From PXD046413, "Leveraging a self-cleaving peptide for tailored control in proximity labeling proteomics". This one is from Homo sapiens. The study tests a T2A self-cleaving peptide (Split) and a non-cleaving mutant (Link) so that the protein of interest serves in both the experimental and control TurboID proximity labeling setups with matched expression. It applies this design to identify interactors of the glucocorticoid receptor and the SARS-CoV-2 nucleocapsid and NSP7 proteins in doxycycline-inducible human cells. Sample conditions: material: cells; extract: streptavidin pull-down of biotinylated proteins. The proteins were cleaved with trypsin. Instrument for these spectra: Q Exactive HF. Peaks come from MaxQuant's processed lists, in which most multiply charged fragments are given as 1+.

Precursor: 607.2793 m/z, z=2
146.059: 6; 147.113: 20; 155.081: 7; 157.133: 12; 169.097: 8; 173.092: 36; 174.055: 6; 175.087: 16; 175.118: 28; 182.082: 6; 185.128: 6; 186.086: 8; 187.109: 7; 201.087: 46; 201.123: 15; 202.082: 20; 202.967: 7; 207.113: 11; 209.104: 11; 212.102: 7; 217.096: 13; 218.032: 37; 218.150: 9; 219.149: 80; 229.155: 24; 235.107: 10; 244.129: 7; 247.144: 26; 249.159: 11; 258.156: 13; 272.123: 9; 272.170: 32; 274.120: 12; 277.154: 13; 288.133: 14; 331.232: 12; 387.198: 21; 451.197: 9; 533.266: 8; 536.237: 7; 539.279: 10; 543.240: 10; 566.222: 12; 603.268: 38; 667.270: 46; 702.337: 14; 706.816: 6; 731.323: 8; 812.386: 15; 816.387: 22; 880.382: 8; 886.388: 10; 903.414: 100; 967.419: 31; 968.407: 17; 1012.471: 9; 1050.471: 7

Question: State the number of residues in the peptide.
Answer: Its length is 10 residues.

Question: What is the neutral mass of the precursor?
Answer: It is 1212.544 Da, since (m/z − 1.00728) × 2 gives that value.

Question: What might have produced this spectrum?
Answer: VFSNVTDEM[Oxidation]R
Confidence: 0.99
Not ruled out: none

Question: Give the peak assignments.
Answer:
175.118: y1
451.197: y3
566.222: y4
667.270: y5
880.382: y7
967.419: y8
247.144: b2
258.156: y2-CH4SO
387.198: y3-CH4SO
603.268: y5-CH4SO
702.337: y6-CH4SO
816.387: y7-CH4SO
903.414: y8-CH4SO
219.149: a2

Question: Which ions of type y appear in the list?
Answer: y1, y3, y4, y5, y7 and y8.

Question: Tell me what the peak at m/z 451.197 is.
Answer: The signal at m/z 451.197 is annotated y3: the last 3 residues (EMR), charge 1+.